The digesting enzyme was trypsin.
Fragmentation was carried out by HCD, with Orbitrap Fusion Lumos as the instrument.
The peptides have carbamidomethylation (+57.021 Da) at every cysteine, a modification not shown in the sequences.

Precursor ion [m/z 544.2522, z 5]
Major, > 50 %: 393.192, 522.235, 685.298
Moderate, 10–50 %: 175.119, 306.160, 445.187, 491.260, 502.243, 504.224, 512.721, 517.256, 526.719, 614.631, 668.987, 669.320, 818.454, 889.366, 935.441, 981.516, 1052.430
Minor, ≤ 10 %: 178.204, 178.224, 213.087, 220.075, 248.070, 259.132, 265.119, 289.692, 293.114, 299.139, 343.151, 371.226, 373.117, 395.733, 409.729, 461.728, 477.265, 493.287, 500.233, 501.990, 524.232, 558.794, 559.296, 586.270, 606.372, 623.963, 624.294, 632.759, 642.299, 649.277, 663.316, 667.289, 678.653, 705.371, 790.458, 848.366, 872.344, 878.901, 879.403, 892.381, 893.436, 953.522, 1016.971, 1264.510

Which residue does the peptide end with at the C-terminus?
That is arginine (R).

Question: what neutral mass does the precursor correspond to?
2716.225 Da [(m/z − 1.00728) × 5].

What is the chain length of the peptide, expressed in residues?
Its length is 22 residues.

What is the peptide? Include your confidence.
CSLRPCDYPDIKHGGLYYESMR
Assignment confidence: confident, 99%

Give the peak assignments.
| m/z | ion |
|---|---|
| 175.119 | y1 |
| 213.087 | PD internal |
| 220.075 | a2 |
| 248.070 | b2 |
| 259.132 | b4^2 |
| 265.119 | YE-CO internal |
| 293.114 | YE internal |
| 306.160 | y2 |
| 343.151 | y5^2 |
| 373.117 | PCD internal |
| 393.192 | y3 |
| 445.187 | b7^2 |
| 500.233 | b4-NH3 |
| 504.224 | y4-H2O |
| 517.256 | b4 |
| 522.235 | y4 |
| 526.719 | b8^2 |
| 586.270 | b15^3 |
| 623.963 | b16^3 |
| 624.294 | b16^3 M+1 |
| 632.759 | b10^2 |
| 667.289 | y5-H2O |
| 685.298 | y5 |
| 848.366 | y6 |
| 872.344 | b7-NH3 |
| 878.901 | b15^2 |
| 879.403 | b15^2 M+1 |
| 889.366 | b7 |
| 935.441 | b16^2 |
| 1016.971 | b17^2 |
| 1052.430 | b8 |
| 1264.510 | b10 |

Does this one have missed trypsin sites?
1 found, after K12.